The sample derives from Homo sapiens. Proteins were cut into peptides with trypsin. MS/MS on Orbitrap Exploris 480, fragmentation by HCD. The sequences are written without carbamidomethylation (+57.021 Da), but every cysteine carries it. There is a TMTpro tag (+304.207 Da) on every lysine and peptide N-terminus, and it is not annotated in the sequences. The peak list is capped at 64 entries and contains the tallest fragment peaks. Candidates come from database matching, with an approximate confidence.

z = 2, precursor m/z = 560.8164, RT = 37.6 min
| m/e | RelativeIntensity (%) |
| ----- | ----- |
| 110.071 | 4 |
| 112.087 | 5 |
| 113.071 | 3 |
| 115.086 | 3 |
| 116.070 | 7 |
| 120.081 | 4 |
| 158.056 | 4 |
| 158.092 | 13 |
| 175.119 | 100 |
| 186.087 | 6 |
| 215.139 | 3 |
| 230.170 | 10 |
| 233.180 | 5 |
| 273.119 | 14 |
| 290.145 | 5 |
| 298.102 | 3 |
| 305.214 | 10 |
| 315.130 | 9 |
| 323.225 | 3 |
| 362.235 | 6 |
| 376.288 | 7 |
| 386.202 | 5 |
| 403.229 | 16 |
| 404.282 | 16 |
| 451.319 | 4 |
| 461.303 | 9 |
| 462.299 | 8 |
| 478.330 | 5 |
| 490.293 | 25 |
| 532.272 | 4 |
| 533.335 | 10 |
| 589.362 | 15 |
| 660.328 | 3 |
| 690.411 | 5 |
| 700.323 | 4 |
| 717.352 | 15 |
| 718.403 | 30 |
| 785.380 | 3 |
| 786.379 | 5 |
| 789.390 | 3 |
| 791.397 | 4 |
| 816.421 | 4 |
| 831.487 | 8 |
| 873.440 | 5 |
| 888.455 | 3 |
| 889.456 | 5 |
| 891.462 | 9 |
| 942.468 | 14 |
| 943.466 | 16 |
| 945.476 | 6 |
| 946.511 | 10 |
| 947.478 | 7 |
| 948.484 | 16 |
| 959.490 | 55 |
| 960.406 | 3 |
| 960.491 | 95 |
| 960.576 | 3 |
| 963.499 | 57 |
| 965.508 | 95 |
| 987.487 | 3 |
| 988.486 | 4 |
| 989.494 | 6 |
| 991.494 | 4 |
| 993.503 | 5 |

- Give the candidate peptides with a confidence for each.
  VGQELDR, very high, 99%

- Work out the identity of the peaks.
  y1 at 175.119 | y2 at 290.145 | y3 at 403.229 | y4 at 532.272 | y5 at 660.328 | y6 at 717.352 | b1 at 404.282 | b2 at 461.303 | b3 at 589.362 | b4 at 718.403 | b5 at 831.487 | b6 at 946.511 | y1-NH3 at 158.092 | y2-NH3 at 273.119 | y3-NH3 at 386.202 | y6-NH3 at 700.323 | a1 at 376.288 | a4 at 690.411 | internal GQE at 315.130 | imm(R-NH3) at 112.087 | intact tag at 305.214

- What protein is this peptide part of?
  N-acylglucosamine 2-epimerase (RENBP, P51606), residues 25 to 31.

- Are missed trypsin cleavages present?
  None were missed.